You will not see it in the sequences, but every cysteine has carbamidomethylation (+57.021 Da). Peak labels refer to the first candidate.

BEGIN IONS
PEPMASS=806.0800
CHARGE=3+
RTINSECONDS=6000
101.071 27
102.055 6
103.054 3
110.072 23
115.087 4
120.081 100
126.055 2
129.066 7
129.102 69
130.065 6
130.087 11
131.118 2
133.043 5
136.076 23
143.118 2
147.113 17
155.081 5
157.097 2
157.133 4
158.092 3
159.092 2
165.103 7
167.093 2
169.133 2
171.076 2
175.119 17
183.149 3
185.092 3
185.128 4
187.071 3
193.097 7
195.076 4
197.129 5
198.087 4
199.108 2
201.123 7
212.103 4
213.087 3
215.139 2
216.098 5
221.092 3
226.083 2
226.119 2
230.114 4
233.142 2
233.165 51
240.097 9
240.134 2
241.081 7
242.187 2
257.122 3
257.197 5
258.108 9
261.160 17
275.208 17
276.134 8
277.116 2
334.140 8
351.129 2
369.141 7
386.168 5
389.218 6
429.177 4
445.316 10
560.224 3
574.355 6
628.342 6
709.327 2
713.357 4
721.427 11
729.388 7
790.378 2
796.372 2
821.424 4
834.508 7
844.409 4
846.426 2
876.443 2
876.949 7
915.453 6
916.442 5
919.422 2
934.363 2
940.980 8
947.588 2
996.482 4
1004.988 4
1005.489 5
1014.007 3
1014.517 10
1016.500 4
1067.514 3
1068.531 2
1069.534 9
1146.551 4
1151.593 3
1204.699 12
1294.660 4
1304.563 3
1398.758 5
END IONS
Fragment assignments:
y1 +K	147.113
y2 +K	275.208
y4 +GI	445.316
y5 +E	574.355
y6 +F	721.427
y7 +L	834.508
y8 +L	947.588
y11 +GEA	1204.699
y13 +GH	1398.758
y15++ +NE	821.424
y18++ +EQQ	1014.007
y20++ +FQ	1151.593
b2 +LF	261.160
b3 +Q	389.218
y1-H2O	129.102
y1-NH3	130.087
y2-H2O	257.197
y16-H2O++	876.443
y16-NH3++	876.949
y17-NH3++	940.980
y18-H2O++	1004.988
y19-NH3++	1069.534
b18-H2O++	1005.489
a2	233.165
int. AL-CO	157.133
int. AL	185.128
int. EG	187.071
int. QE-CO	230.114
int. QE-H2O	240.097
int. IK	242.187
int. QQ	257.122
int. QE	258.108
int. FQ	276.134
int. FE	277.116
int. FEG	334.140
int. QEQ	386.168
immonium Q	101.071
immonium E	102.055
immonium H	110.072
immonium F	120.081
y18++ isotope	1014.517
Interpretation: LFQEQQNEGHGEALLFEGIKK isolated at M+1
Probability correct: 75%
Lower-ranked matches: LFQEQQ(deam)NEGHGEALLFEGIKK 5%; LFQEQ(deam)QNEGHGEALLFEGIKK 5%
Source protein: Protein-arginine deiminase type-4 (PADI4, Q9UM07)
Precursor neutral mass: 2415.218 Da (M+1 peak)

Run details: Organism of origin: Homo sapiens. Nuclear protein extracts of untreated PBMCs, split into four fractions, digested and analysed by LC-MS/MS on a Q Exactive high-resolution mass spectrometer. Experimental condition: material: peripheral blood mononuclear cells; treatment: untreated control; extract: nuclear proteins; method: Q Exactive LC-MS/MS. Digest: trypsin. Fragmentation technique: HCD.